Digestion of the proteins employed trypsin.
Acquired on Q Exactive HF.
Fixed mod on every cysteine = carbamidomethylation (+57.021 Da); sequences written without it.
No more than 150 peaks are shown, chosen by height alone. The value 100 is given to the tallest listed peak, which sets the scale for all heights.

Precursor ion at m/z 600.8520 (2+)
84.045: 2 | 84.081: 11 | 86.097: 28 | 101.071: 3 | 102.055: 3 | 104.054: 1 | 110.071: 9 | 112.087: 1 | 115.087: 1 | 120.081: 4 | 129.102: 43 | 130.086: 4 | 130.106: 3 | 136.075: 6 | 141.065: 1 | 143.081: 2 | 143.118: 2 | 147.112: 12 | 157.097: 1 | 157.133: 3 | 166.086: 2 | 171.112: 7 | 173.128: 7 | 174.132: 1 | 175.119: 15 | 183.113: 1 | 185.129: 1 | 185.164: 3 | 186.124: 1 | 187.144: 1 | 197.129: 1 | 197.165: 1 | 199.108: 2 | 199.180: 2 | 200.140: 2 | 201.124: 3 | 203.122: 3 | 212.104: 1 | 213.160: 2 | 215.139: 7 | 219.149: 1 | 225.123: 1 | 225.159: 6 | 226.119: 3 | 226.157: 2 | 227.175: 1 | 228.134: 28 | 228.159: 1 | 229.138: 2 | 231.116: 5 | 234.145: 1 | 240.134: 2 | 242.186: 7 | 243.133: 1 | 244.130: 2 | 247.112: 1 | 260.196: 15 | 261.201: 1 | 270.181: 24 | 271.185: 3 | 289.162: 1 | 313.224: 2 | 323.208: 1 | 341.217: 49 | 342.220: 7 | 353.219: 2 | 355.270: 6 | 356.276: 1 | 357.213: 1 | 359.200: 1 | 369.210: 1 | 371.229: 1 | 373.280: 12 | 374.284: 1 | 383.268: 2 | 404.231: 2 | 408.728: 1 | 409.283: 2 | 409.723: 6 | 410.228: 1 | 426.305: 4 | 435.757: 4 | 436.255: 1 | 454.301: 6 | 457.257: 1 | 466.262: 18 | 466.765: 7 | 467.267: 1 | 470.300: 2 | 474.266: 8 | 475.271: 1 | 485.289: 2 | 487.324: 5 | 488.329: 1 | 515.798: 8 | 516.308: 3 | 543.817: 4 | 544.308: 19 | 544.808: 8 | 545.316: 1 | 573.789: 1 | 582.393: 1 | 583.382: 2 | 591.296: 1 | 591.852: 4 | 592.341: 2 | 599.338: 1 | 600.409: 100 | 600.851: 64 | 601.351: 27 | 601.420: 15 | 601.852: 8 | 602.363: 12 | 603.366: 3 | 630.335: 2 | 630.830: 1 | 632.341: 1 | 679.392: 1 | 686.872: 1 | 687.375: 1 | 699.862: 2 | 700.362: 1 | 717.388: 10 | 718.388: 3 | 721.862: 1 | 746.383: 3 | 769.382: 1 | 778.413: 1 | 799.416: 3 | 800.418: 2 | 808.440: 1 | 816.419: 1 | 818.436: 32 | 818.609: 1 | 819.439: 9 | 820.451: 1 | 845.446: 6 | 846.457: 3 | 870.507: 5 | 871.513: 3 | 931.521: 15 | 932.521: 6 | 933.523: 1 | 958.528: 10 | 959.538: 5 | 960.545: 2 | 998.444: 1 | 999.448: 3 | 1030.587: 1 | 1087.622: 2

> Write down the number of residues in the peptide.
A total of 11 residues.

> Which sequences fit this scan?
LGVITDKGIER
Estimated confidence: high

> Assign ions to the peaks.
parent^2 (600.851); y7 (818.436); imm(L/I) (86.097); parent^2 M+1 (601.351); b3 (270.181); y10^2 (544.308); y8^2 (466.262); y1 (175.119); y8 (931.521); imm(K-NH3) (84.081); y6 (717.388); y7 M+1 (819.439); y4 (474.266); y10^2 M+1 (544.808); y9^2 (515.798); parent^2 M+2 (601.852); a3 (242.186); y8^2 M+1 (466.765); b2 (171.112); y7^2 (409.723); y8 M+1 (932.521); a4 (355.270); y6 M+1 (718.388); imm(E) (102.055); b3 M+1 (271.185); b4 (383.268); imm(E-H2O) (84.045); parent-NH3^2 (592.341); a2 (143.118); y8-H2O^2 (457.257); y7^2 M+1 (410.228); imm(R-NH3) (112.087); a4 M+1 (356.276); int GVIT (371.229); y4 M+1 (475.271); y9 (1030.587); y8^2 M+2 (467.267); y8 M+2 (933.523); y6^2 (359.200)

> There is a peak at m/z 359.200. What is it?
m/z 359.200 is identified as y6^2, representing the last 6 residues (DKGIER), charge 2+.